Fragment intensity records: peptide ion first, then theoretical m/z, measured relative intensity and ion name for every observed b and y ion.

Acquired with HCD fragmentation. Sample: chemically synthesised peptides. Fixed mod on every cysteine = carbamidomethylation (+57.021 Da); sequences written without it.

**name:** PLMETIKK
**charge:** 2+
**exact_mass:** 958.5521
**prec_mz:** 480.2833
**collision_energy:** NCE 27
  mass/charge  Relative [%]    annotation
-----------------------------------------
       147.11            15            y1
       211.14            41            b2
       275.21            10            y2
       342.18             5            b3
       375.21             2          y6²⁺
       388.29             3            y3
       431.76             4          y7²⁺
       471.23             3            b4
       489.34             7            y4
       572.27             6            b5
       618.38            14            y5
       685.36             5            b6
       749.42           100            y6
       813.45             4            b7
       862.51            44            y7

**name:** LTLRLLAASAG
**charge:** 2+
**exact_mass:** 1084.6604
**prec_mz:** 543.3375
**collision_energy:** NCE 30
  mass/charge  Relative [%]    annotation
-----------------------------------------
       147.08            61            y2
       215.14            29            b2
       234.11            35            y3
       305.15            10            y4
       355.75             6          b6²⁺
       376.18            10            y5
       391.27            20          b7²⁺
       426.79            13          b8²⁺
       470.30            14          b9²⁺
       484.32             5            b4
       486.80             2         y10²⁺
       597.41            11            b5
       710.49            56            b6
       758.45             4            y8
       781.53            58            b7
       852.57           100            b8
       871.54            23            y9
       939.60            80            b9

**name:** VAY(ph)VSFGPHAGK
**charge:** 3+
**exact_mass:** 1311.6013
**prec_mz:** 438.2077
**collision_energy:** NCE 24
  mass/charge  Relative [%]    annotation
-----------------------------------------
       147.11            27            y1
       171.11            23            b2
       204.13             7            y2
       255.15             6          y5²⁺
       275.17             8            y3
       283.66             8          y6²⁺
       357.19             2          y7²⁺
       400.71            14          y8²⁺
       412.23             2            y4
       414.14            22            b3
       450.24            13          y9²⁺
       509.28            12            y5
       513.21             5            b4
       519.73             2          b9²⁺
       566.30            36            y6
       571.76            70         y10²⁺
       600.24             8            b5
       607.27           100         y11²⁺
       713.37            14            y7
       800.40            37            y8
       899.47            14            y9

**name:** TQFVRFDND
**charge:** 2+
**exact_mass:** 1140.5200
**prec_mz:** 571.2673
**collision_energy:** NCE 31
  mass/charge  Relative [%]    annotation
-----------------------------------------
       134.04             3            y1
       230.11            53            b2
       248.09             4            y2
       377.18             6            b3
       666.28            10            y5
       765.35            22            y6
       894.45            10            b7
       912.42           100            y7
      1008.49             1            b8
      1040.48             2            y8

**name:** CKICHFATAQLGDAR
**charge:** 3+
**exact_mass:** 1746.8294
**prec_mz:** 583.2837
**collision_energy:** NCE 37
  mass/charge  Relative [%]    annotation
-----------------------------------------
       175.12            13            y1
       246.16           100            y2
       289.13             9            b2
       350.16            17          b5²⁺
       361.18             4            y3
       402.22             6            b3
       418.20            22            y4
       423.69             8          b6²⁺
       459.21             7          b7²⁺
       509.73             5          b8²⁺
       531.29            26            y5
       545.25             1          b9²⁺
       562.25             4            b4
       593.80             3         y11²⁺
       609.28             1         b10²⁺
       659.35            19            y6
       699.31            25            b5
       730.38            23            y7
       831.43            29            y8
       846.37             4            b6
       902.47            26            y9
       917.41             3            b7
      1049.54            11           y10
      1089.50             3            b9
      1186.60             1           y11

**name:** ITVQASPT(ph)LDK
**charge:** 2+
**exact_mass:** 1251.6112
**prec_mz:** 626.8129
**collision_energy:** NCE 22
  mass/charge  Relative [%]    annotation
-----------------------------------------
       147.11             9            y1
       215.14            58            b2
       262.14             8            y2
       314.21             7            b3
       442.27            31            b4
       470.21            13          y8²⁺
       513.30            24            b5
       519.75           100          y9²⁺
       570.27            25         y10²⁺
       600.34            12            b6
       653.29            31            y5
       740.32            67            y6
       811.36            91            y7
       939.42            33            y8
      1038.49            68            y9
      1139.53            16           y10

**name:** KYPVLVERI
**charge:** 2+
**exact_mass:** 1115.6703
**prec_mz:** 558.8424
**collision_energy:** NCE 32
  mass/charge  Relative [%]    annotation
-----------------------------------------
       288.20             2            y2
       292.17            11            b2
       413.26            21          y7²⁺
       417.25             2            y3
       494.79             3          y8²⁺
       516.31             9            y4
       629.40            26            y5
       728.47            11            y6
       825.52           100            y7
       988.58            13            y8

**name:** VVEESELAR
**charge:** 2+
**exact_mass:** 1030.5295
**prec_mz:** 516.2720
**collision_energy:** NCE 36
  mass/charge  Relative [%]    annotation
-----------------------------------------
       175.12            14            y1
       199.14            25            b2
       246.16             7            y2
       328.19             3            b3
       359.24            15            y3
       488.28             7            y4
       575.31            29            y5
       704.36            32            y6
       833.40           100            y7
       932.47            17            y8